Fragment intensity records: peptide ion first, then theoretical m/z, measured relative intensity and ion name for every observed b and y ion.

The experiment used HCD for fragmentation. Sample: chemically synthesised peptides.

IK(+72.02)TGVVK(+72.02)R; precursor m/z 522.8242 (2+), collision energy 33
BEGIN PEAKS
175.12: 5 (y1)
287.19: 1 (y4^2)
314.21: 16 (b2)
366.22: 1 (y6^2)
375.24: 3 (y2)
415.26: 4 (b3)
466.28: 5 (y7^2)
472.28: 1 (b4)
474.30: 7 (y3)
571.34: 1 (b5)
573.37: 3 (y4)
630.39: 27 (y5)
731.44: 100 (y6)
931.56: 17 (y7)
END PEAKS

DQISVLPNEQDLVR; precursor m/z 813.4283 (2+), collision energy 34
BEGIN PEAKS
175.12: 12 (y1)
244.09: 60 (b2)
274.19: 2 (y2)
357.18: 13 (b3)
387.27: 10 (y3)
444.21: 5 (b4)
485.75: 2 (y8^2)
502.30: 2 (y4)
542.29: 2 (y9^2)
543.28: 3 (b5)
630.36: 4 (y5)
759.40: 1 (y6)
873.44: 3 (y7)
970.50: 100 (y8)
1083.58: 44 (y9)
1124.56: 1 (b10)
1182.65: 15 (y10)
1269.68: 33 (y11)
1352.67: 1 (b12)
1382.76: 9 (y12)
END PEAKS

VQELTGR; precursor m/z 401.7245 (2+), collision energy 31
BEGIN PEAKS
175.12: 8 (y1)
223.64: 3 (y4^2)
228.13: 32 (b2)
232.14: 11 (y2)
333.19: 18 (y3)
352.19: 4 (y6^2)
357.18: 6 (b3)
446.27: 27 (y4)
470.26: 1 (b4)
571.31: 1 (b5)
575.31: 100 (y5)
703.37: 20 (y6)
END PEAKS

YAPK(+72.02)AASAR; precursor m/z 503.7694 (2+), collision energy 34
BEGIN PEAKS
175.12: 5 (y1)
235.11: 9 (b2)
246.16: 1 (y2)
332.16: 1 (b3)
333.19: 3 (y3)
338.19: 2 (y6^2)
386.72: 100 (y7^2)
404.23: 9 (y4)
422.24: 3 (y8^2)
475.26: 38 (y5)
532.28: 1 (b4)
675.38: 25 (y6)
772.43: 80 (y7)
843.47: 2 (y8)
END PEAKS

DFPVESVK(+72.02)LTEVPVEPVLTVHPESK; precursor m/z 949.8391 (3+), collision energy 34
BEGIN PEAKS
147.11: 3 (y1)
234.14: 13 (y2)
263.10: 16 (b2)
360.16: 15 (b3)
363.19: 4 (y3)
455.75: 4 (y8^2)
459.22: 6 (b4)
460.24: 49 (y4)
544.29: 9 (b9^2)
553.81: 15 (y10^2)
588.27: 7 (b5)
597.30: 27 (y5)
618.34: 4 (y11^2)
675.30: 5 (b6)
696.37: 13 (y6)
716.40: 17 (y13^2)
765.93: 3 (y14^2)
774.37: 3 (b7)
797.42: 28 (y7)
910.50: 32 (y8)
969.51: 2 (b17^2)
974.48: 9 (b8)
1009.57: 9 (y9)
1087.57: 5 (b9)
1106.62: 100 (y10)
1235.66: 21 (y11)
1334.73: 9 (y12)
1416.73: 2 (b12)
1431.78: 98 (y13)
1530.85: 9 (y14)
1659.90: 3 (y15)
1760.94: 5 (y16)
1874.03: 2 (y17)
END PEAKS

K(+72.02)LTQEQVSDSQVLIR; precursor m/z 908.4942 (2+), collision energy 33
BEGIN PEAKS
175.12: 45 (y1)
288.20: 12 (y2)
314.21: 34 (b2)
401.29: 21 (y3)
415.26: 35 (b3)
500.36: 9 (y4)
543.31: 6 (b4)
628.41: 5 (y5)
672.36: 8 (b5)
715.45: 45 (y6)
800.41: 5 (b6)
830.47: 19 (y7)
899.48: 6 (b7)
917.51: 100 (y8)
1016.57: 51 (y9)
1144.63: 52 (y10)
1273.67: 53 (y11)
1401.73: 26 (y12)
1502.78: 50 (y13)
1615.86: 5 (y14)
END PEAKS

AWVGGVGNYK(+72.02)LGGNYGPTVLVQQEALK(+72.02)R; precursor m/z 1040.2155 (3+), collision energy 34
BEGIN PEAKS
175.12: 60 (y1)
258.12: 68 (b2)
357.19: 8 (b3)
375.24: 28 (y2)
471.24: 9 (b5)
488.32: 21 (y3)
559.36: 34 (y4)
570.30: 13 (b6)
688.40: 32 (y5)
816.46: 43 (y6)
904.43: 12 (b9)
944.52: 84 (y7)
1043.58: 99 (y8)
1104.55: 8 (b10)
1156.67: 100 (y9)
1217.63: 9 (b11)
1255.74: 17 (y10)
1356.78: 8 (y11)
1453.84: 33 (y12)
1510.86: 20 (y13)
END PEAKS

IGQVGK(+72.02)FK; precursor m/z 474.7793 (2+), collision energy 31
BEGIN PEAKS
147.11: 53 (y1)
171.11: 35 (b2)
276.16: 12 (y4^2)
294.18: 25 (y2)
299.17: 32 (b3)
325.70: 1 (y5^2)
328.19: 4 (b6^2)
389.73: 1 (y6^2)
398.24: 2 (b4)
494.30: 7 (y3)
551.32: 58 (y4)
650.39: 51 (y5)
655.38: 1 (b6)
778.45: 10 (y6)
835.47: 100 (y7)
END PEAKS